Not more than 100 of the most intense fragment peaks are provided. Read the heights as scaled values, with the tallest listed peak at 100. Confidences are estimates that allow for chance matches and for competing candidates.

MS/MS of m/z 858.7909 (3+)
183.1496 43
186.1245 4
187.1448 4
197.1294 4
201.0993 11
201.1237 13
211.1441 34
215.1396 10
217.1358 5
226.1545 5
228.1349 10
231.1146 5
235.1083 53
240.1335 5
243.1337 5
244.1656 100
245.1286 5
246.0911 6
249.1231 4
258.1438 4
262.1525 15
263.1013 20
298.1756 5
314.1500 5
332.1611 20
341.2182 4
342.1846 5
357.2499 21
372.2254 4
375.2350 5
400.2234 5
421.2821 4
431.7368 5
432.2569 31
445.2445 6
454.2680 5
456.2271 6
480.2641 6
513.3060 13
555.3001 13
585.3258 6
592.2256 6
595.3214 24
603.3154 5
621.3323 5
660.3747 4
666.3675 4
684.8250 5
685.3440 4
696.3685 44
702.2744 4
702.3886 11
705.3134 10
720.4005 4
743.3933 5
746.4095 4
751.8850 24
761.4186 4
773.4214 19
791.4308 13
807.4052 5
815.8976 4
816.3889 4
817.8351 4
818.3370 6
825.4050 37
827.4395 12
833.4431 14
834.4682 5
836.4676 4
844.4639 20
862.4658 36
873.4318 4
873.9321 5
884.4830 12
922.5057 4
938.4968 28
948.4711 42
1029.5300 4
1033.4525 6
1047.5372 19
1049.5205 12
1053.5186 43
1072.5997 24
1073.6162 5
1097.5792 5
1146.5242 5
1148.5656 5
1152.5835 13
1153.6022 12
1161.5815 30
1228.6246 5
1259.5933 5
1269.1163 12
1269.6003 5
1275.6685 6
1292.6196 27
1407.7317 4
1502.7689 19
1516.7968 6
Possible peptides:
1) FTTLTGVAAPLPIMNVDTDM[Oxidation]IIPK - very strong, 99%
Mods: oxidation on M20
Monoisotopic mass: 2573.3485 Da
Error: +0.9 ppm
Explained intensity: 43%
Bond coverage: 12 of 23
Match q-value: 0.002
Stretches of unproven order: F1-T2, T3-V7, P10-L11, P12-I13, T18-I21, P23-K24
Annotated peaks:
244.17,y2
357.25,y3
833.44,y7
948.47,y8
1047.54,y9
1161.58,y10
1292.62,y11
1502.77,y13
751.89,y13(2+)
249.12,b2
720.40,b7
791.43,b8
862.47,b9
1072.60,b11
226.15,y2-18
1029.53,y9-18
1097.58,y10-64
1228.62,y11-64
231.11,b2-18
332.16,b3-18
445.24,b4-18
603.32,b6-18
702.39,b7-18
773.42,b8-18
844.46,b9-18
834.47,a9
228.13,GVA internal
240.13,AAP internal
258.14,TGV internal
342.18,PIM internal
421.28,PLPI internal
456.23,PIMN internal
555.30,PIMNV internal
666.37,PLPIMN internal

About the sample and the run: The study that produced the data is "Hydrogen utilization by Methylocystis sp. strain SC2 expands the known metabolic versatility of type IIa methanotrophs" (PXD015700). Sample organism: Methylocystis hydrogenophila. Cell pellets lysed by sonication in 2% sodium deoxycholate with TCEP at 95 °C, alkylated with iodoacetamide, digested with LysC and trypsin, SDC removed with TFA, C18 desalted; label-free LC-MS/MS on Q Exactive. Conditions of this sample: strain: SC2; material: cells. Peptides were generated by digestion with trypsin. Analysis was carried out on Q Exactive.